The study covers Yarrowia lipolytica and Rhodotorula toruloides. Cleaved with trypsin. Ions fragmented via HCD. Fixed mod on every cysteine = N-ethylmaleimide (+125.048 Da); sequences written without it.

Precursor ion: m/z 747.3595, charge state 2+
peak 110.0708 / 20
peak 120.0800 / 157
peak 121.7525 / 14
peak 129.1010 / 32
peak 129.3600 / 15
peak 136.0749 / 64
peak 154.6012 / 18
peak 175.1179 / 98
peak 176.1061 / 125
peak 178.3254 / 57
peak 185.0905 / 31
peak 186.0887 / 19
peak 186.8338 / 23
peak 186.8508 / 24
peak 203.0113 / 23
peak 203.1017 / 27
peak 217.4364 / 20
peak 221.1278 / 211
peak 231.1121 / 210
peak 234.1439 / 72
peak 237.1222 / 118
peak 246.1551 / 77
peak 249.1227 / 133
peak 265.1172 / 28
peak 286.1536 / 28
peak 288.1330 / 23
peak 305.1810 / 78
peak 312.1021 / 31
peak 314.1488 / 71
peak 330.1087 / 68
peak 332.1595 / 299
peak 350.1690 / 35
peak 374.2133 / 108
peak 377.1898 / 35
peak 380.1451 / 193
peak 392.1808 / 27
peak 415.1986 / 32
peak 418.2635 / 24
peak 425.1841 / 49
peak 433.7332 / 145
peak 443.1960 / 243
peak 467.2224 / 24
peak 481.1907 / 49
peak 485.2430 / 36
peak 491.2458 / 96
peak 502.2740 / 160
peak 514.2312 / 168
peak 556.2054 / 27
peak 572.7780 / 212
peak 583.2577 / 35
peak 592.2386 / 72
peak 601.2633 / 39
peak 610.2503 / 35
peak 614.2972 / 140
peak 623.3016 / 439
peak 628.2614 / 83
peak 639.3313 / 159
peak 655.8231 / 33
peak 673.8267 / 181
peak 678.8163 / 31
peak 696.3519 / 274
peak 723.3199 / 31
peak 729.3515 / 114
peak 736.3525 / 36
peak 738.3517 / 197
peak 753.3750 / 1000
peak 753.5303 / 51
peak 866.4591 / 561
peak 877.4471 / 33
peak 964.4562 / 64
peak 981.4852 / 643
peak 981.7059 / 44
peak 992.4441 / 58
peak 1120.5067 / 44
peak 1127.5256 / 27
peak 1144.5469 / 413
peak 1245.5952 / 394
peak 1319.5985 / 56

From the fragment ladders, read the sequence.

Precursor m/z 747.3595 at 2+ works out to 1492.704 Da neutral mass.

y series, read from the C-terminus, starting from water plus a proton (19.018):
y1 175.1179: +156.1001 = R
y2 246.1551: +71.0372 = A
y3 374.2133: +128.0582 = Q
y4 502.2740: +128.0607 = Q
y5 639.3313: +137.0573 = H
y6 696.3519: +57.0206 = G
y7 753.3750: +57.0231 = G
y8 866.4591: +113.0841 = L/I
y9 981.4852: +115.0261 = D
y10 1144.5469: +163.0617 = Y
y11 1245.5952: +101.0483 = T
Between the last y ion and the whole peptide (MH+): 248.12 = a gap that could be F + T

The b series is read from the N-terminus and starts from a proton (1.007):
b2 249.1227: +248.1154 = a gap that could be F + T
b3 350.1690: +101.0463 = T
b5 628.2614: +278.0924 = a gap that could be D + Y, or F + M, or M + M(+15.99)
b? 992.4441: +364.1827 = a gap, left open
b? 1120.5067: +128.0626 = Q
b? 1319.5985: +199.0918 = a gap that could be A + Q
The whole peptide (MH+ - H2O) lies 156.10 above the last b ion, matching R

Partial sequence: [248.1154]TYDLGGHQQAR. I and L are not distinguished.

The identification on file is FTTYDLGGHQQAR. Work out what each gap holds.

FT accounts for the 248.1154 gap (calc. 248.116).
Whole peptide: calculated 1492.706 Da, measured 1492.704.

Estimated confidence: 99%
Peak labels: 175.12 is y1+ +R | 246.16 is y2+ +A | 374.21 is y3+ +Q | 502.27 is y4+ +Q | 639.33 is y5+ +H | 696.35 is y6+ +G | 753.38 is y7+ +G | 377.19 is y7++ | 866.46 is y8+ +L | 433.73 is y8++ | 981.49 is y9+ +D | 491.25 is y9++ | 1144.55 is y10+ +Y | 572.78 is y10++ | 1245.60 is y11+ +T | 623.30 is y11++ | 673.83 is y12++ +T | 249.12 is b2+ +FT | 350.17 is b3+ +T | 628.26 is b5+ +YD | 992.44 is b9+ | 1120.51 is b10+ +Q | 1319.60 is b12+ +QA | 485.24 is y4-NH3+ | 736.35 is y7-NH3+ | 964.46 is y9-NH3+ | 1127.53 is y10-NH3+ | 614.30 is y11-H2O++ | 231.11 is b2-H2O+ | 332.16 is b3-H2O+ | 610.25 is b5-H2O+ | 221.13 is a2+ | 738.35 is p-H2O++ | 185.09 is TT-H2O internal | 203.10 is TT internal | 237.12 is TY-CO internal | 265.12 is TY internal | 380.15 is TYD internal | 392.18 is YDL internal | 481.19 is TTYD internal | 110.07 is imm H | 120.08 is imm F | 136.07 is imm Y